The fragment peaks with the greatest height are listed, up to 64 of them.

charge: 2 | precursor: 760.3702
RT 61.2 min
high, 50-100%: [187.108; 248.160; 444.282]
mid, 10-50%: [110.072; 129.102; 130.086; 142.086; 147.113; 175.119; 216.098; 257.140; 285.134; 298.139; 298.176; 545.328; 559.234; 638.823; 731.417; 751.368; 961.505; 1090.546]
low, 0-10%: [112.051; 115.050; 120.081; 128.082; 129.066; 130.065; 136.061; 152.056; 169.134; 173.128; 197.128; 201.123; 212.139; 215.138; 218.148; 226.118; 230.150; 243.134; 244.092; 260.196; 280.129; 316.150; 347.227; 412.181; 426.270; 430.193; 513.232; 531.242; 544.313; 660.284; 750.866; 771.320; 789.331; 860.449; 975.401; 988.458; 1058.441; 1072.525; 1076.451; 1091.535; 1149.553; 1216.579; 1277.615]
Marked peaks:
147.113	y1 +K
248.160	y2 +T
347.227	y3 +V
444.282	y4 +P
545.328	y5 +T
860.449	y7 +EW
961.505	y8 +T
1090.546	y9 +E
638.823	y10²⁺ +K[Carboxymethyl]
115.050	b2 +GG
244.092	b3 +E
430.193	b4 +K[Carboxymethyl]
559.234	b5 +E
660.284	b6 +T
789.331	b7 +E
975.401	b8 +W
1076.451	b9 +T
129.102	y1-H2O
130.086	y1-NH3
230.150	y2-H2O
426.270	y4-H2O
1072.525	y9-H2O
412.181	b4-H2O
771.320	b7-H2O
1058.441	b9-H2O
216.098	a3
531.242	a5
751.368	precursor-H2O²⁺
169.134	PV-CO internal
173.128	VT-CO internal
197.128	PV internal
201.123	VT internal
298.139	EK[Carboxymethyl]-H2O internal
298.176	TPV internal
316.150	EK[Carboxymethyl] internal
Candidates:
1. GGEK[Carboxymethyl]ETEWTPVTK (favoured)

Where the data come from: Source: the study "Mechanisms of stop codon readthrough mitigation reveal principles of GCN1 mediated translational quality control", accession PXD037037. Species listed for the study: Caenorhabditis elegans and Homo sapiens. Digestion protease: trypsin. These are HCD spectra acquired on Q Exactive HF.